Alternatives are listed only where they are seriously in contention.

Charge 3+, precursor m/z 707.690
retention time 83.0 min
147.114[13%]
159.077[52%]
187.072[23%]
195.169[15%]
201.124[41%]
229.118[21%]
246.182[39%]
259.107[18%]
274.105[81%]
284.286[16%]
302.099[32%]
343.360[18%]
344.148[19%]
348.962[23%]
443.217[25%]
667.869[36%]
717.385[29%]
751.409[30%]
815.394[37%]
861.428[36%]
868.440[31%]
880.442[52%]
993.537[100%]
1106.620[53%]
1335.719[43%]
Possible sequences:
1. SADIDADVDLLIEKFDDVK, probability 99%
Formula: C93H149N21O35; Theoretical neutral mass: 2120.0525 Da; Matched intensity: 73%; Backbone bonds with an ion: 10 of 18; From protein: Zuotin (ZUO1, Q5AF98); Protein's organism: Candida albicans; Neutral mass: 2120.048 Da
Matched peaks: {"147.114": "y1", "159.077": "b2", "187.072": "AD internal", "201.124": "DI-CO internal", "229.118": "DI internal", "246.182": "y2", "274.105": "b3", "302.099": "DAD internal", "344.148": "DID internal", "443.217": "DVDL internal", "667.869": "y11^2", "717.385": "y12^2", "751.409": "y6", "880.442": "y7", "993.537": "y8", "1106.620": "y9"}

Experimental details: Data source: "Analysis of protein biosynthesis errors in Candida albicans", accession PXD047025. The origin of the sample is Candida albicans. The sample: strain: T0; genotype: wild type; material: cells; medium: YPD; time: exponential phase (OD 1.0-1.5). Digestion was done with trypsin. What were the spectra measured on? Q Exactive.